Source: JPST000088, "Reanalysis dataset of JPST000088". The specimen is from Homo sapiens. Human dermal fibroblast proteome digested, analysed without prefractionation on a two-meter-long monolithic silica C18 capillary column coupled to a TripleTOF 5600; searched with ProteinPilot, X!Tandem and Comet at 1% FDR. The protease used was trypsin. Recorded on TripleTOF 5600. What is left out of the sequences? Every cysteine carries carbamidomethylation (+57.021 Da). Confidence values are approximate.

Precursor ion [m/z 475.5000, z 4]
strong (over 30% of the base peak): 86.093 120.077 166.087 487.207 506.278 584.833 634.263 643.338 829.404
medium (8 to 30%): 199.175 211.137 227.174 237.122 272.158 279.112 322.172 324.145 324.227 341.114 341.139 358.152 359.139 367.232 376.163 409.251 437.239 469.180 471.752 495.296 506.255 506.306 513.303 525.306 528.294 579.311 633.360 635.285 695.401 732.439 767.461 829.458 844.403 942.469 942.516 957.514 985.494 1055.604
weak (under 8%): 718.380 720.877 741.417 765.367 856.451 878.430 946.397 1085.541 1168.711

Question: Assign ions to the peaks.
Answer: y4 = 506.278, y5 = 643.338, y5++ = 322.172, y6 = 829.404, y7++ = 471.752, y8++ = 528.294, y9++ = 584.833, y10++ = 633.360, b3 = 359.139, b5 = 634.263, b7 = 844.403, b4-H2O = 469.180, internal-PLI = 324.227

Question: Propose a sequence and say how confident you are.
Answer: CPTQFPLILWHPYAR - almost certain